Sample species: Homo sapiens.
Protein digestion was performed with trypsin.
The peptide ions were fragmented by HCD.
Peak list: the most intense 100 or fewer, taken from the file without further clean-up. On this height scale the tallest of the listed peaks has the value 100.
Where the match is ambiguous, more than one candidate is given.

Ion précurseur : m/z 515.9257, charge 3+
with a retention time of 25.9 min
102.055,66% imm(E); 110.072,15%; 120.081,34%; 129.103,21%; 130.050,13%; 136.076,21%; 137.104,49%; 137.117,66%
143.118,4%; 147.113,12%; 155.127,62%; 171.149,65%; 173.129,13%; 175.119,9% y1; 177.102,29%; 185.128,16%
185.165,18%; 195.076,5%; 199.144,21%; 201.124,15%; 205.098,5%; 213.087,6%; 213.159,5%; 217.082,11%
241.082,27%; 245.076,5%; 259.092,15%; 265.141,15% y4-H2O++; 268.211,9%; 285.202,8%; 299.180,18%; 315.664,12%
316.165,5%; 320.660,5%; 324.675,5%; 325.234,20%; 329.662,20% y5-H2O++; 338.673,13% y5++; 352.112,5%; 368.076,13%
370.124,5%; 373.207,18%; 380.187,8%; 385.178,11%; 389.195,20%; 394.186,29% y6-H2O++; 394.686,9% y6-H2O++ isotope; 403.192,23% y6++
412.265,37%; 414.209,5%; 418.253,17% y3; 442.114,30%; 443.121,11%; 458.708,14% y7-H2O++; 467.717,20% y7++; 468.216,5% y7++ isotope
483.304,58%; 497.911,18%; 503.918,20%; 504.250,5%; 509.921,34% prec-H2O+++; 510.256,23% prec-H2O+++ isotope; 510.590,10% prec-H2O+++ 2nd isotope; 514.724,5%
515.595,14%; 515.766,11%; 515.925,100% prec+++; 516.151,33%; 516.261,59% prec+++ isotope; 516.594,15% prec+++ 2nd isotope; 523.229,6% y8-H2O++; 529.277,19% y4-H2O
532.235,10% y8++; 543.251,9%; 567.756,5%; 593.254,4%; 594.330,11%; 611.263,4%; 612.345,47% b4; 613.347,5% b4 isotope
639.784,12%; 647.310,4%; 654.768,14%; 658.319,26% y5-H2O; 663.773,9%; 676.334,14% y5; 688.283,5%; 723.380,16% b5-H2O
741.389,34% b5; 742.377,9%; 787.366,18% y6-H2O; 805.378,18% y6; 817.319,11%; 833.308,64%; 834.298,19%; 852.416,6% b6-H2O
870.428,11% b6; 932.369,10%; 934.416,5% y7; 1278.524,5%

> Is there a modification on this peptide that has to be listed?
Yes. Modification list: acetylation on the N-terminus.

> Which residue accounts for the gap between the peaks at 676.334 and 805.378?
A gap of 129.044 fits glutamate (E), residue mass 129.043.

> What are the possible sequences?
(+42.01)-RKREEEEERSR
Match confidence: high

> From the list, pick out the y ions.
y1, y3, y5, y6, y7 and y8.

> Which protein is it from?
Zinc finger protein 318 (ZNF318, Q5VUA4), residues 323 to 333.

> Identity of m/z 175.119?
The annotation at m/z 175.119 is y1, which stands for the last residue (R), charge 1+.